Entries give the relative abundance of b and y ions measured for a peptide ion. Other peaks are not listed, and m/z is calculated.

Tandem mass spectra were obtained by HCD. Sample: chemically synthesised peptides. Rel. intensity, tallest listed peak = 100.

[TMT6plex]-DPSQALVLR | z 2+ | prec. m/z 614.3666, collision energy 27
175.119		30 (y1)
345.197		100 (b1)
728.378		10 (b5)
841.462		10 (b6)
883.536		60 (y8)
940.530		10 (b7)

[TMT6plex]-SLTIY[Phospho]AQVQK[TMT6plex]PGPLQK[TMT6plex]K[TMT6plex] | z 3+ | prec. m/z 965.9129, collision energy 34
317.202		51 (b1)
376.276		34 (y1)
430.286		49 (b2)
431.300		7 (y3(2+))
531.334		43 (b3)
536.368		12 (y5(2+))
564.879		7 (y6(2+))
613.405		100 (y7(2+))
644.418		37 (b4)
733.534		16 (y2)
792.034		41 (y8(2+))
835.968		88 (b10(2+))
856.063		29 (y9(2+))
861.592		16 (y3)
887.448		20 (b5)
905.598		25 (y10(2+))
958.485		16 (b6)
969.627		9 (y11(2+))
1005.146		12 (y12(2+))
1071.729		19 (y5)
1086.543		12 (b7)
1128.750		12 (y6)
1185.612		9 (b8)
1225.803		95 (y7)
1233.726		12 (y15(2+))
1313.670		7 (b9)

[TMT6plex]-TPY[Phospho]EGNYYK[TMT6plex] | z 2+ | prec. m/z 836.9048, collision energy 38
331.218		100 (b1)
376.276		53 (y1)
539.339		42 (y2)
671.300		3 (b3)
671.800		10 (y8(2+))
702.402		23 (y3)
800.343		4 (b4)
816.445		10 (y4)
857.364		2 (b5)
873.467		28 (y5)
971.407		6 (b6)
1002.509		15 (y6)
1134.471		4 (b7)
1245.539		7 (y7)
1297.534		3 (b8)
1342.592		28 (y8)

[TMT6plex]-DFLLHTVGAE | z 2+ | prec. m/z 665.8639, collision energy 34
148.060		16 (y1)
219.098		9 (y2)
276.119		11 (y3)
345.197		10 (b1)
375.187		5 (y4)
428.250		100 (b5(2+))
476.235		2 (y5)
478.774		98 (b6(2+))
492.266		15 (b2)
528.308		6 (b7(2+))
556.819		36 (b8(2+))
592.337		7 (b9(2+))
605.350		37 (b3)
613.294		4 (y6)
718.434		65 (b4)
855.493		6 (b5)
956.540		1 (b6)

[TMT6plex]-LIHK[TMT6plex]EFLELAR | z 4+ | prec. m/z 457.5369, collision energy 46
175.119		33 (y1)
246.156		10 (y2)
297.202		18 (b3(2+))
317.557		6 (b4(3+))
343.254		89 (b1)
359.240		16 (y3)
360.571		5 (b5(3+))
409.594		1 (b6(3+))
456.338		100 (b2)
475.831		6 (b4(2+))
488.283		17 (y4)
540.352		6 (b5(2+))
593.397		5 (b3)
601.367		12 (y5)
613.887		1 (b6(2+))
617.871		2 (y8(2+))
748.435		6 (y6)
877.478		4 (y7)

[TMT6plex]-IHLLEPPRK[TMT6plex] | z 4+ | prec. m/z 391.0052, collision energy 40
240.660		17 (b2(2+))
266.692		2 (y2(2+))
297.202		4 (b3(2+))
315.218		8 (y3(2+))
343.254		100 (b1)
353.744		1 (b4(2+))
363.745		83 (y4(2+))
376.276		25 (y1)
428.266		6 (y5(2+))
480.313		79 (b2)
484.808		21 (y6(2+))
532.377		1 (y2)
541.350		8 (y7(2+))
593.397		8 (b3)
629.430		2 (y3)
726.482		6 (y4)
855.525		1 (y5)

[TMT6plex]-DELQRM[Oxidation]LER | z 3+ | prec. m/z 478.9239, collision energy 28
175.119		88 (y1)
304.162		6 (y2)
345.197		41 (b1)
417.246		6 (y3)
436.245		29 (b5(2+))
474.240		100 (b2)
481.266		59 (y7(2+))
509.763		12 (b6(2+))
545.787		41 (y8(2+))
564.281		12 (y4)
566.305		18 (b7(2+))
587.324		29 (b3)
630.826		100 (b8(2+))

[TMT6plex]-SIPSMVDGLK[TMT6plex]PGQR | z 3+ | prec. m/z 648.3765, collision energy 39
175.119		17 (y1)
303.178		1 (y2)
317.202		39 (b1)
360.199		1 (y3)
407.758		3 (y5(2+))
430.286		43 (b2)
457.252		27 (y4)
464.301		2 (y6(2+))
492.811		100 (y7(2+))
550.325		3 (y8(2+))
599.859		2 (y9(2+))
614.371		12 (b4)
665.379		2 (y10(2+))
708.895		2 (y11(2+))
743.939		15 (b10(2+))
745.412		10 (b5)
757.422		29 (y12(2+))
813.964		2 (y13(2+))
844.480		2 (b6)
885.005		4 (b13(2+))
959.507		15 (b7)
984.615		6 (y7)
1016.528		2 (b8)
1099.642		4 (y8)
1129.612		1 (b9)
1198.711		2 (y9)
1329.751		1 (y10)
1416.783		1 (y11)
1513.836		3 (y12)

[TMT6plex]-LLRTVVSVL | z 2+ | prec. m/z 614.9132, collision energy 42
132.102		12 (y1)
231.170		14 (y2)
318.202		1 (y3)
343.254		42 (b1)
357.247		25 (b4(2+))
406.781		29 (b5(2+))
456.316		36 (b6(2+))
499.832		100 (b7(2+))
549.366		22 (b8(2+))
612.439		3 (b3)
713.487		3 (b4)
773.488		6 (y7)
812.556		10 (b5)
886.572		13 (y8)
911.624		10 (b6)
998.656		19 (b7)
1097.724		2 (b8)

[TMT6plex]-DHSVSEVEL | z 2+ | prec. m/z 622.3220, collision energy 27
132.102		2 (y1)
261.145		6 (y2)
334.682		6 (b4(2+))
345.197		1 (b1)
360.213		4 (y3)
378.198		8 (b5(2+))
442.719		100 (b6(2+))
482.256		4 (b2)
492.253		52 (b7(2+))
556.775		57 (b8(2+))
569.288		5 (b3)
668.357		13 (b4)
755.389		4 (b5)
884.431		13 (b6)
983.500		10 (b7)
1112.542		1 (b8)

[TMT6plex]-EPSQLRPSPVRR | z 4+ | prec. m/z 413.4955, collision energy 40
166.114		2 (y2(2+))
175.119		78 (y1)
264.174		8 (y4(2+))
307.690		5 (y5(2+))
331.220		34 (y2)
356.217		23 (y6(2+))
359.213		100 (b1)
399.239		2 (y10(3+))
430.288		1 (y3)
431.590		9 (y11(3+))
456.266		9 (b2)
470.774		7 (b6(2+))
490.809		1 (y8(2+))
492.954		1 (b11(3+))
519.301		2 (b7(2+))
527.341		4 (y4)
543.298		16 (b3)
562.817		11 (b8(2+))
598.355		11 (y10(2+))
614.373		4 (y5)
646.881		8 (y11(2+))
660.877		2 (b10(2+))
671.356		10 (b4)
711.426		7 (y6)
784.440		3 (b5)

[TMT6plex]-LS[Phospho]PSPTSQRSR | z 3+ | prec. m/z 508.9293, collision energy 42
175.119		49 (y1)
209.630		3 (y3(2+))
262.151		27 (y2)
273.659		8 (y4(2+))
317.175		14 (y5(2+))
343.254		51 (b1)
367.699		4 (y6(2+))
416.225		96 (y7(2+))
418.252		5 (y3)
459.741		25 (y8(2+))
508.268		100 (y9(2+))
510.253		10 (b2)
546.311		5 (y4)
633.343		12 (y5)
734.390		10 (y6)
831.443		16 (y7)
918.475		6 (y8)
1015.528		2 (y9)

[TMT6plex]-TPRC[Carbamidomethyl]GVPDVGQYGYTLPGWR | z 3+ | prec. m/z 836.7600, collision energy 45
175.119		75 (y1)
292.690		13 (b3(2+))
331.218		55 (b1)
361.198		8 (y2)
372.705		4 (b4(2+))
418.220		11 (y3)
450.750		12 (b6(2+))
515.273		75 (y4)
556.790		100 (b8(2+))
584.372		9 (b3)
606.324		8 (b9(2+))
628.357		17 (y5)
634.835		15 (b10(2+))
698.864		21 (b11(2+))
729.404		24 (y6)
780.396		8 (b12(2+))
801.424		10 (b5)
808.906		6 (b13(2+))
892.468		11 (y7)
900.492		10 (b6)
949.489		35 (y8)
997.545		3 (b7)
1112.572		55 (b8)
1211.640		5 (b9)
1268.662		8 (b10)
1297.632		14 (y11)
1396.720		15 (b11)
1608.781		5 (y14)

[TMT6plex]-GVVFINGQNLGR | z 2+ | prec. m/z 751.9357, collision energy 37
175.119		48 (y1)
232.140		11 (y2)
287.192		57 (b1)
345.224		11 (y3)
386.260		100 (b2)
459.267		7 (y4)
485.328		74 (b3)
632.397		97 (b4)
644.347		18 (y6)
745.481		37 (b5)
758.390		27 (y7)
859.524		23 (b6)
871.474		28 (y8)
916.545		17 (b7)
1018.543		48 (y9)
1044.604		10 (b8)
1117.611		43 (y10)
1158.647		13 (b9)
1216.680		14 (y11)
1328.752		23 (b11)